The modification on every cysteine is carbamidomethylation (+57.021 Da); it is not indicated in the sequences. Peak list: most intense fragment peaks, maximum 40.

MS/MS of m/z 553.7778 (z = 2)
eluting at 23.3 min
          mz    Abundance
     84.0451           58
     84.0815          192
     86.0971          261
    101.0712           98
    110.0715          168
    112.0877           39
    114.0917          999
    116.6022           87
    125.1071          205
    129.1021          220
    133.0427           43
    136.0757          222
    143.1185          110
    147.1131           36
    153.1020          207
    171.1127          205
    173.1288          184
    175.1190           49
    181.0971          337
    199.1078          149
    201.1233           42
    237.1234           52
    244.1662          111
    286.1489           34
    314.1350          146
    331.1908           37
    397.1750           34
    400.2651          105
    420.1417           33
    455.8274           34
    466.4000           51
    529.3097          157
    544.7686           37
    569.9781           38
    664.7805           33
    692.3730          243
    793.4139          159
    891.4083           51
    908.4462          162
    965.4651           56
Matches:
1. [Acetyl]-VGDTYERPK	99%
Modified residues: acetylation on the N-terminus; Molecular formula: C48H75N13O17; Calculated mass: 1105.5404 Da; Precursor error: +0.6 ppm; Source protein: Fibronectin (FN1, P02751); Location: 108-116; Order not shown by the fragments: none
Matched peaks:
114.0917 → a_1
181.0971 → b_2-H2O
692.3730 → y_5
136.0757 → imm(Y)
129.1021 → y_1-H2O
171.1127 → a_2
84.0815 → imm(K-NH3)
908.4462 → y_7
793.4139 → y_6
529.3097 → y_4
199.1078 → b_2
314.1350 → b_3
244.1662 → y_2
400.2651 → y_3
84.0451 → imm(E-H2O)
965.4651 → y_8
112.0877 → imm(R-NH3)
544.7686 → precursor-H2O++
147.1131 → y_1
397.1750 → b_4-H2O
286.1489 → int. ER

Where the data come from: The sample derives from Homo sapiens. Sample conditions: health: Merkel cell carcinoma; material: extracellular vesicles (exosomes) from cell culture; strain: MCC13. The enzyme used for digestion was trypsin. MS/MS fragmentation: HCD.